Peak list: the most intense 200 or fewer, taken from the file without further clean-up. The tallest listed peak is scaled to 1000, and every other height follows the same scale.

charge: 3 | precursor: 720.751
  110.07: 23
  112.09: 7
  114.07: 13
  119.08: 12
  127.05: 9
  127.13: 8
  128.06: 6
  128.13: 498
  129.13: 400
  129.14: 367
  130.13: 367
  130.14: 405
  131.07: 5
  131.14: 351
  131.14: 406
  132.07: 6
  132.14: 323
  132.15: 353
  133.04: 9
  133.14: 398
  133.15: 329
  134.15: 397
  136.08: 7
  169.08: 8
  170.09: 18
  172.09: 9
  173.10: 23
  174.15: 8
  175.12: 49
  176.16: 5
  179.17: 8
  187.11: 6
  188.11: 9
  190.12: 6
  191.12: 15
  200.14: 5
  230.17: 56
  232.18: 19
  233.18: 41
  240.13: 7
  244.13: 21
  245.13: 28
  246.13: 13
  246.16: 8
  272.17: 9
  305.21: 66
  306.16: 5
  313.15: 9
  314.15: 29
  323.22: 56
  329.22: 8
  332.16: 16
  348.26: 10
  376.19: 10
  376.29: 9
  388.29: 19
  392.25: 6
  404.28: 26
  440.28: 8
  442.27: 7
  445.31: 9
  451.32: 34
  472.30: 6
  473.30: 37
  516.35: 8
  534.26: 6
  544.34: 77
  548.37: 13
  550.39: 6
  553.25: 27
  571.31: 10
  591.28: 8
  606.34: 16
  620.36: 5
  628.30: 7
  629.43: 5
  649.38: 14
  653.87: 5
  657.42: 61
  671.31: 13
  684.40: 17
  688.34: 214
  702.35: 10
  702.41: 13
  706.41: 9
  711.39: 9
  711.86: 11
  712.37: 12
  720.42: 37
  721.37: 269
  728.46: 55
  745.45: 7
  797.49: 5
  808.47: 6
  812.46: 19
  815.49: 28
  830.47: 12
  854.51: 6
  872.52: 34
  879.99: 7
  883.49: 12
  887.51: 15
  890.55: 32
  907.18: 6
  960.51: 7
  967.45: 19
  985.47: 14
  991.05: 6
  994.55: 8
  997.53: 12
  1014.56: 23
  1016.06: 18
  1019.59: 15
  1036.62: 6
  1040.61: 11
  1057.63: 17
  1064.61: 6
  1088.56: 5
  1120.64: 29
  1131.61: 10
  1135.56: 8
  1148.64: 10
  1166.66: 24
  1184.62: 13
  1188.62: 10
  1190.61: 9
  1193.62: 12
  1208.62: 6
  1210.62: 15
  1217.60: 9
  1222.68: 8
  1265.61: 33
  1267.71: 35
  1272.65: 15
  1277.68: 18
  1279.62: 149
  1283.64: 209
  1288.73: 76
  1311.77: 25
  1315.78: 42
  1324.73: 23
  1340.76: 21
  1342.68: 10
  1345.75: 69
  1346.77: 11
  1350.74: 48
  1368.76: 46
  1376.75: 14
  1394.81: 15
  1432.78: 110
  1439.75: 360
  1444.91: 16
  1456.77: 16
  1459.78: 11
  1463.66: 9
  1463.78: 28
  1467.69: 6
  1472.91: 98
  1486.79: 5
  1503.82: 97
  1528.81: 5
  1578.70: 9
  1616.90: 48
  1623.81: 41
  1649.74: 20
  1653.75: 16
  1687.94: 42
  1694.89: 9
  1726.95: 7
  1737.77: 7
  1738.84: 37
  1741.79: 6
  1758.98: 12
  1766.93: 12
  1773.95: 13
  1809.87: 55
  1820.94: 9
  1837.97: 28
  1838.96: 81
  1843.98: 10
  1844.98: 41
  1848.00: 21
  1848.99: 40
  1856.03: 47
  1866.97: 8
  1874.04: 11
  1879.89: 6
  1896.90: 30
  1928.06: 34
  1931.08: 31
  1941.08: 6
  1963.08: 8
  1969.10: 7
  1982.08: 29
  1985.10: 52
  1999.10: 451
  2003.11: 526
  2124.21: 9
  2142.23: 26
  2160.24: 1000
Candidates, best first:
1. [+304.2071]-PAALASGPAK[+304.2071]PGGTGGSR [0.99]
Modifications: a TMTpro tag on the N-terminus and a TMTpro tag on K10; Monoisotopic mass: 2159.2308 Da; Share of listed intensity explained: 61%; Bonds covered: 13 of 17; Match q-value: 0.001; Source protein: Cullin-4A (Cul4a, B2RYJ3); Residues: 24-41; Taxon: Rattus norvegicus; Order not fixed by the main ion series: P8-A9, G13-T14, G15-S17
Ions assigned: 175.12: y1; 376.19: y4; 534.26: y6; 591.28: y7; 688.34: y8; 1120.64: y9; 1288.73: y11; 1345.75: y12; 1432.78: y13; 1503.82: y14; 1616.90: y15; 1687.94: y16; 1758.98: y17; 879.99: y17²⁺; 473.30: b2; 544.34: b3; 657.42: b4; 728.46: b5; 815.49: b6; 872.52: b7; 1040.61: b9; 1472.91: b10; 671.31: y8-NH3; 1486.79: y14-NH3; 797.49: b6-H2O; 854.51: b7-H2O; 1969.10: b17-NH3; 445.31: a2; 516.35: a3; 629.43: a4; 1444.91: a10; 2160.24: precursor; 313.15: int ASGP; 112.09: immonium R-NH3; 305.21: tag ion; 127.13: reporter; 128.13: reporter; 129.13: reporter; 129.14: reporter; 130.13: reporter; 130.14: reporter; 131.14: reporter; 131.14: reporter; 132.14: reporter; 132.15: reporter; 133.14: reporter; 133.15: reporter; 134.15: reporter; 1346.77: y12 iso1

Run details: Sample species: Rattus norvegicus. Conditions of this sample: material: hippocampus; time: aged (70 weeks old at start); tmt mix: ethanol gavage and water gavage rats; fraction: 16. The digest was prepared with trypsin. Instrument of acquisition: Q Exactive HF.